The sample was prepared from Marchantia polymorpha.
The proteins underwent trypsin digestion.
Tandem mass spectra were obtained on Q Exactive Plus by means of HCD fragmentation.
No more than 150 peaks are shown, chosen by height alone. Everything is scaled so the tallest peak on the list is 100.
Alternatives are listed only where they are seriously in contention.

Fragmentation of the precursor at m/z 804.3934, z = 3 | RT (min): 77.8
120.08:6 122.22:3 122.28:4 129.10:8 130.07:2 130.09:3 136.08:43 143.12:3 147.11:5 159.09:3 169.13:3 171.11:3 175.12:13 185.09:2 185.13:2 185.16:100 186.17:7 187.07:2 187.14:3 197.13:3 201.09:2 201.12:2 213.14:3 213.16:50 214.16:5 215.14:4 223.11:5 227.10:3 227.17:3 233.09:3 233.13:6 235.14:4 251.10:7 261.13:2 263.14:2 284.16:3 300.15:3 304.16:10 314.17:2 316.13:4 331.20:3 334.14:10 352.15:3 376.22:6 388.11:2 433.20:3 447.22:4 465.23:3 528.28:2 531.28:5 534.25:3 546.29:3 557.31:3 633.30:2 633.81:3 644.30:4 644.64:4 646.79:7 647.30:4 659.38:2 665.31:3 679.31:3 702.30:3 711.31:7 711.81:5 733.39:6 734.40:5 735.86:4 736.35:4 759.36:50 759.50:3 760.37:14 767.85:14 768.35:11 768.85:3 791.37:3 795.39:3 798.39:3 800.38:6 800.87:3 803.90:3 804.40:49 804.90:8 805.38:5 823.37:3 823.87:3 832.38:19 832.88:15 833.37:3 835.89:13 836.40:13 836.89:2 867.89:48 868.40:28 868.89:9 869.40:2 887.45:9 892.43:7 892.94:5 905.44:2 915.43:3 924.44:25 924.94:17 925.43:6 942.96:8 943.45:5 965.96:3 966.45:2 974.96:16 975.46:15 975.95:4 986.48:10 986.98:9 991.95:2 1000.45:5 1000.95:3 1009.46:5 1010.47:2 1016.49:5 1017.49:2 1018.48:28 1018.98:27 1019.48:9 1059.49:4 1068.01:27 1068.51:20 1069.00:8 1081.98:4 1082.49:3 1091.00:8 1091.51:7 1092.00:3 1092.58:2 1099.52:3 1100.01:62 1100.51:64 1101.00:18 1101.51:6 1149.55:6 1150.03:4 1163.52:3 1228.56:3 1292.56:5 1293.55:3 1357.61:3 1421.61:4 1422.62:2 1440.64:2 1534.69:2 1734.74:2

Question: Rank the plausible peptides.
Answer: LVYSTLAELEEM(ox)EKPQTEER
Reliability: 0.99
Alternatives: none

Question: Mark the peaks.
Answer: y1 = 175.12, y2 = 304.16, y3 = 433.20, y4 = 534.25, y6 = 759.36, y7 = 887.45, y8 = 1016.49, y9 = 1163.52, y10 = 1292.56, y10^2 = 646.79, y11 = 1421.61, y11^2 = 711.31, y12 = 1534.69, y12^2 = 767.85, y13^2 = 832.38, y14^2 = 867.89, y15^2 = 924.44, y16^2 = 974.96, y17^2 = 1018.48, y18^2 = 1100.01, y19^2 = 1149.55, b2 = 213.16, b3 = 376.22, y5-H2O = 644.30, y11-CH4SO = 1357.61, y11-CH4SO^2 = 679.31, y11-H2O^2 = 702.30, y12-CH4SO^2 = 735.86, y13-CH4SO^2 = 800.38, y13-H2O^2 = 823.37, y14-CH4SO^2 = 835.89, y15-CH4SO^2 = 892.43, y15-H2O^2 = 915.43, y16-CH4SO^2 = 942.96, y16-H2O^2 = 965.96, y17-CH4SO^2 = 986.48, y17-H2O^2 = 1009.46, y18-CH4SO^2 = 1068.01, y18-H2O^2 = 1091.00, b5-H2O = 546.29, b6-H2O = 659.38, a2 = 185.16, precursor-H2O^3 = 798.39, int. LA = 185.13, int. TL-CO = 187.14, int. TL-H2O = 197.13, int. AE = 201.09, int. TL = 215.14, int. YS-CO = 223.11, int. YS-H2O = 233.09, int. VY-CO = 235.14, int. YS = 251.10, int. VY = 263.14, int. LAE = 314.17, int. YST-H2O = 334.14, int. YST = 352.15, int. YSTL = 465.23, imm(Y) = 136.08, a2+i = 186.17, b2+i = 214.16, y11^2+i = 711.81, y12-CH4SO^2+i = 736.35, y6+i = 760.37, y12^2+i = 768.35, y12^2+2i = 768.85, y13-H2O^2+i = 823.87, y13^2+i = 832.88, y13^2+2i = 833.37, y14-CH4SO^2+i = 836.40, y14^2+i = 868.40, y14^2+2i = 868.89, y14^2+3i = 869.40, y15-CH4SO^2+i = 892.94, y15^2+i = 924.94, y15^2+2i = 925.43, y16-H2O^2+i = 966.45, y16^2+i = 975.46, y16^2+2i = 975.95, y17-CH4SO^2+i = 986.98, y8+i = 1017.49, y17^2+i = 1018.98, y17^2+2i = 1019.48, y18-CH4SO^2+i = 1068.51, y18-CH4SO^2+2i = 1069.00, y18-H2O^2+i = 1091.51, y18^2+i = 1100.51, y18^2+2i = 1101.00, y18^2+3i = 1101.51, y10+i = 1293.55, y11+i = 1422.62